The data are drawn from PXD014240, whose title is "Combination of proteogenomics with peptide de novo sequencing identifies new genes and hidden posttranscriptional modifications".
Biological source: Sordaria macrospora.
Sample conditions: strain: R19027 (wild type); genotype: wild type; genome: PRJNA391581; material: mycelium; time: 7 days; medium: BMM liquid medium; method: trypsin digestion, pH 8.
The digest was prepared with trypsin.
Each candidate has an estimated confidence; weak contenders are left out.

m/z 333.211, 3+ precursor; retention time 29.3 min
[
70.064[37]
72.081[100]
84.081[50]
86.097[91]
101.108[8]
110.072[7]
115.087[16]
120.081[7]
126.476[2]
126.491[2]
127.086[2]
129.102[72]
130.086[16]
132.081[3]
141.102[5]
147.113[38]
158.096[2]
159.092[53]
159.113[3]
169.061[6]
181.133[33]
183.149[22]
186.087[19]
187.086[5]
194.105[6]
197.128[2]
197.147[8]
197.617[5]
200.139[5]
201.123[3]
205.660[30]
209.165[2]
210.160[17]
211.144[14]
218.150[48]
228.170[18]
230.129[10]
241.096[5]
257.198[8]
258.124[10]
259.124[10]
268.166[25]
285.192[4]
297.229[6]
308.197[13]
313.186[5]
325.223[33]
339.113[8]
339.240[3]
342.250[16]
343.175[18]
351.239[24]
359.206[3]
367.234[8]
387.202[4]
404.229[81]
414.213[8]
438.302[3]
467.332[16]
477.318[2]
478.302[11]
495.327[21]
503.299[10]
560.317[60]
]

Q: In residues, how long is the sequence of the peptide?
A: 9 amino acid residues.

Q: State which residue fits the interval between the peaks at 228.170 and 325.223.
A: The residue mass of proline (P) is 97.053, which matches the gap of 97.053.

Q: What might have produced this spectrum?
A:
1) KVPIGVWAK - 0.99

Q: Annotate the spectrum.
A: y1 at 147.113, y2 at 218.150, y3 at 404.229, y4 at 503.299, y5 at 560.317, b2 at 228.170, b3 at 325.223, b5 at 495.327, y1-H2O at 129.102, y1-NH3 at 130.086, y2-H2O at 200.139, y2-NH3 at 201.123, y3-NH3 at 387.202, y3-NH3 2+ at 194.105, b2-H2O at 210.160, b2-NH3 at 211.144, b3-NH3 at 308.197, b5-H2O at 477.318, b5-NH3 at 478.302, a1 at 101.108, a3 at 297.229, a5 at 467.332, int(VP) at 197.128, int(WA-CO) at 230.129, int(WA) at 258.124, int(PIG) at 268.166, int(GVW) at 343.175, int(VPIG) at 367.234, int(GVWA) at 414.213, P immonium at 70.064, V immonium at 72.081, K-NH3 immonium at 84.081, L/I immonium at 86.097, W immonium at 159.092

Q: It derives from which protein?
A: Methyltransferase (SMACR_06901, A0A8S8ZZQ8), residues 409 to 417.